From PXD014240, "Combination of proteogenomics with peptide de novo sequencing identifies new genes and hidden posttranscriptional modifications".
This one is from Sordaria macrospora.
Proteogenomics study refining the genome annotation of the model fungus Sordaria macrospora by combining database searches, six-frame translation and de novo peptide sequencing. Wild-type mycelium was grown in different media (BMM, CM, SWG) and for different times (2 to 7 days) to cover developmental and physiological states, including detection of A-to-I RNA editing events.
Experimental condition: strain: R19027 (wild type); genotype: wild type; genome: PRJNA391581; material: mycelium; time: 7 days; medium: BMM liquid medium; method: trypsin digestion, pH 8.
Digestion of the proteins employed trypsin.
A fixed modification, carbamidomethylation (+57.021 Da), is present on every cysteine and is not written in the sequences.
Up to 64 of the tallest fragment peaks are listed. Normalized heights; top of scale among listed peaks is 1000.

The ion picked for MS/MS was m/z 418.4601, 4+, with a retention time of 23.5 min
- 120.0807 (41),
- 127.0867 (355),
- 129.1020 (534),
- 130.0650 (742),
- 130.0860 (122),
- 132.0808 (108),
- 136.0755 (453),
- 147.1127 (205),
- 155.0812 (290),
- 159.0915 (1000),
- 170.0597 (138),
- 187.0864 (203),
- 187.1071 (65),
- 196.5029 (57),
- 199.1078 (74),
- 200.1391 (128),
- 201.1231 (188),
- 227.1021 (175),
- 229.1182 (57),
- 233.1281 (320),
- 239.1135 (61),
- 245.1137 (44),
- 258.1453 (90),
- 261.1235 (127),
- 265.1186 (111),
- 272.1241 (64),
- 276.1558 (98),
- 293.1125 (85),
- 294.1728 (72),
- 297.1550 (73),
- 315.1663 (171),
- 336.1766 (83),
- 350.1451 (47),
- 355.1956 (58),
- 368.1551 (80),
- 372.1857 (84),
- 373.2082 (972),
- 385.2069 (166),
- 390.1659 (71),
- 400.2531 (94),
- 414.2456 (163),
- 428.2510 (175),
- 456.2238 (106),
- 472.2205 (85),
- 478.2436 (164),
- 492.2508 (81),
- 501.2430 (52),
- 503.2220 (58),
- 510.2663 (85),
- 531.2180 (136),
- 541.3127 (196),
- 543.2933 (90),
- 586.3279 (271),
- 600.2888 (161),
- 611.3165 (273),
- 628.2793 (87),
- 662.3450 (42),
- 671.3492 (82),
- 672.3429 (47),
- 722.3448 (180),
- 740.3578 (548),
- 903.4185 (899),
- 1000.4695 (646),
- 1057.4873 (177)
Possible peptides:
1. AKDIWGPYETHPEK (high, 99%)
Theoretical neutral mass: 1669.8100 Da; Mass error: +0.8 ppm; Intensity explained: 76%; Cleavages seen: 12 of 13; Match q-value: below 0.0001; Protein: Beta-xylosidase C-terminal Concanavalin A-like domain-containing protein (SMACR_07274, A0A8S8ZNQ9); Location: 219-232; Protein's organism: Sordaria macrospora
Labelled peaks:
147.11,y1
276.16,y2
373.21,y3
187.11,y3++
510.27,y4
611.32,y5
740.36,y6
903.42,y7
1000.47,y8
1057.49,y9
200.14,b2
315.17,b3
428.25,b4
671.35,b6
336.18,b6++
129.10,y1-H2O
130.09,y1-NH3
258.15,y2-H2O
355.20,y3-H2O
492.25,y4-H2O
722.34,y6-H2O
297.16,b3-H2O
400.25,a4
127.09,int. GP-CO
155.08,int. GP
199.11,int. PE-CO
201.12,int. DI-CO
227.10,int. PE
229.12,int. DI
233.13,int. PY-CO
239.11,int. TH
261.12,int. PY
265.12,int. YE-CO
293.11,int. YE
350.15,int. ETH-H2O
368.16,int. ETH
390.17,int. PYE
472.22,int. DIWG
531.22,int. YETH
543.29,int. KDIW
136.08,immonium Y
159.09,immonium W